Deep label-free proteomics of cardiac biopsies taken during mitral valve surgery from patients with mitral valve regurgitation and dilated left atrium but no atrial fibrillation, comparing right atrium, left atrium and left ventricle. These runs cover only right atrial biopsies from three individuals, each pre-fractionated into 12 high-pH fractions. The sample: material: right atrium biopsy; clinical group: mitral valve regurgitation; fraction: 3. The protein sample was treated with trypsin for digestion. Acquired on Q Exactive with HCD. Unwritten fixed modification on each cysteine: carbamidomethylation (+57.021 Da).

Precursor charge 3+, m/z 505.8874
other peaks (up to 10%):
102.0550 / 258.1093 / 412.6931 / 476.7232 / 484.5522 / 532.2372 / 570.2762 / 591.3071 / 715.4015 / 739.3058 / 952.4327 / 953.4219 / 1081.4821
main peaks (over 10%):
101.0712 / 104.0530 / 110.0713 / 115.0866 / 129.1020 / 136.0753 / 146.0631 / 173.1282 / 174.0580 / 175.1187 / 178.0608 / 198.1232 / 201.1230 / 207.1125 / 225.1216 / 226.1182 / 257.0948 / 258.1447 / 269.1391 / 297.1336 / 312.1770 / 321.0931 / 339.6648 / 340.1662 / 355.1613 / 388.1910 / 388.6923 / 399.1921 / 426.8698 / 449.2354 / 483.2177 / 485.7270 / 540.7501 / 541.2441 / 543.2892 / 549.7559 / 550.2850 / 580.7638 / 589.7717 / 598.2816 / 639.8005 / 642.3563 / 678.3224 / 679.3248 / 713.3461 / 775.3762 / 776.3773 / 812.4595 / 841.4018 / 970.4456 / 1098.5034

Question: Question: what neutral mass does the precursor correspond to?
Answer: 1514.640 Da, calculated as (m/z − 1.00728) × 3.

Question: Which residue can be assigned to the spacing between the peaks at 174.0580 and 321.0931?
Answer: Measured gap 147.0351 versus residue mass 147.0354: a match to methionine (M) with oxidation.

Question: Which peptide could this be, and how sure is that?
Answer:
1) [Acetyl]-MM[Oxidation]PQEQYTHHR, strong, 90%
2) [Acetyl]-M[Oxidation]MPQEQYTHHR, very weak, 10%
The site of the modification is ambiguous.

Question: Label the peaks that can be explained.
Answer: 101.0712 = imm. Q; 102.0550 = imm. E; 104.0530 = imm. M; 110.0713 = imm. H; 136.0753 = imm. Y; 146.0631 = a1; 174.0580 = b1; 175.1187 = y1; 198.1232 = int(PQ-CO); 225.1216 = y3²⁺; 226.1182 = int(PQ); 257.0948 = b2-CH4SO; 258.1093 = int(QE); 312.1770 = y2; 321.0931 = b2; 355.1613 = int(PQE); 399.1921 = y9³⁺; 412.6931 = y6-NH3²⁺; 449.2354 = y3; 476.7232 = y7-H2O²⁺; 483.2177 = int(PQEQ); 484.5522 = precursor-CH4SO³⁺; 485.7270 = y7²⁺; 540.7501 = y8-H2O²⁺; 541.2441 = y8-NH3²⁺; 549.7559 = y8²⁺; 550.2850 = y4; 589.7717 = y9-NH3²⁺; 598.2816 = y9²⁺; 713.3461 = y5; 739.3058 = b6-CH4SO; 841.4018 = y6; 952.4327 = y7-H2O; 953.4219 = y7-NH3; 970.4456 = y7; 1081.4821 = y8-NH3; 1098.5034 = y8
Likely co-fragmented peptide: TVGIVGNQPK (2+, m/z 506.79): 201.1230 = b2; 258.1447 = b3; 543.2892 = y5; 642.3563 = y6; 812.4595 = y8